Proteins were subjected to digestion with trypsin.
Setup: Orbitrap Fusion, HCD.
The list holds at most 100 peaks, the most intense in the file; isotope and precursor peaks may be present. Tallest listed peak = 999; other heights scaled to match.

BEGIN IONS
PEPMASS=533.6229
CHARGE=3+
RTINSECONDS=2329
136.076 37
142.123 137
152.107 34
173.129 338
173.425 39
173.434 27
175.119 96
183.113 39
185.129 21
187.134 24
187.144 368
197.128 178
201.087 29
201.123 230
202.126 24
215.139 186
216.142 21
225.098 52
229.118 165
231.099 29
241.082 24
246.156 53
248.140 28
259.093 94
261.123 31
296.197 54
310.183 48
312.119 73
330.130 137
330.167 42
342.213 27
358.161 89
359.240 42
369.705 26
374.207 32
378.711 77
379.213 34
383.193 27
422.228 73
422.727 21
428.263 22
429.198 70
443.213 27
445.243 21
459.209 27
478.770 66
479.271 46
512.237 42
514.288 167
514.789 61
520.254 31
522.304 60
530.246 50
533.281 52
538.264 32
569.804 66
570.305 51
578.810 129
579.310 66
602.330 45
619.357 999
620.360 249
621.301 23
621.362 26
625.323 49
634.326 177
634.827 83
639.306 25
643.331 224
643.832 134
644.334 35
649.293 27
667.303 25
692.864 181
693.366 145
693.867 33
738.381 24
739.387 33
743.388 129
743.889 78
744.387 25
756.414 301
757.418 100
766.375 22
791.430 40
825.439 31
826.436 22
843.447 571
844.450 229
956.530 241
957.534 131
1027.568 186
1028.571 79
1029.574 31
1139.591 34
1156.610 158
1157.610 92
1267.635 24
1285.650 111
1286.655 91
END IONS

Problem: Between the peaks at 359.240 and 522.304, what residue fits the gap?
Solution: The peaks are 163.064 apart, matching tyrosine (Y) with residue mass 163.063.

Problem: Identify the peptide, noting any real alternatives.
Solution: ITVEEALSHPYLAR
P(correct): 99%

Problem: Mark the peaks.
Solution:
- 136.076: imm Y
- 173.129: internal TV-CO
- 175.119: y1
- 183.113: internal TV-H2O
- 185.129: internal AL
- 187.144: a2
- 197.128: b2-H2O
- 201.087: internal EA
- 201.123: internal TV
- 202.126: internal TV M+1
- 215.139: b2
- 216.142: b2 M+1
- 225.098: internal SH
- 229.118: internal VE
- 231.099: internal EE-CO
- 241.082: internal EE-H2O
- 246.156: y2
- 259.093: internal EE
- 261.123: internal PY
- 296.197: b3-H2O
- 310.183: y5^2
- 312.119: internal EEA-H2O
- 330.130: internal EEA
- 330.167: internal TVE
- 342.213: y3-NH3
- 358.161: internal VEE
- 359.240: y3
- 374.207: internal PYL
- 378.711: y6^2
- 379.213: y6^2 M+1
- 422.228: y7^2
- 422.727: y7^2 M+1
- 429.198: internal VEEA
- 443.213: internal EEAL
- 445.243: internal PYLA
- 459.209: internal TVEE
- 478.770: y8^2
- 479.271: y8^2 M+1
- 514.288: y9^2
- 514.789: y9^2 M+1
- 522.304: y4
- 569.804: y10-H2O^2
- 570.305: y10-H2O^2 M+1
- 578.810: y10^2
- 579.310: y10^2 M+1
- 602.330: y5-NH3
- 619.357: y5
- 620.360: y5 M+1
- 621.362: y5 M+2
- 625.323: b6-H2O
- 634.326: y11-H2O^2
- 634.827: y11-H2O^2 M+1
- 643.331: b6
- 644.334: b6 M+1
- 692.864: y12^2
- 693.366: y12^2 M+1
- 693.867: y12^2 M+2
- 739.387: y6-NH3
- 743.388: y13^2
- 743.889: y13^2 M+1
- 744.387: y13^2 M+2
- 756.414: b7
- 757.418: b7 M+1
- 825.439: b8-H2O
- 826.436: b8-H2O M+1
- 843.447: b8
- 844.450: b8 M+1
- 956.530: y8
- 957.534: y8 M+1
- 1027.568: y9
- 1028.571: y9 M+1
- 1029.574: y9 M+2
- 1139.591: y10-NH3
- 1156.610: y10
- 1157.610: y10 M+1
- 1267.635: y11-H2O
- 1285.650: y11
- 1286.655: y11 M+1

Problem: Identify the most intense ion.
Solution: You are looking at y5 at m/z 619.357, which corresponds to the last 5 residues (PYLAR), charge 1+.

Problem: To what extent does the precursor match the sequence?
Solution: m/z (calc) = 533.6227; error = +0.3 ppm.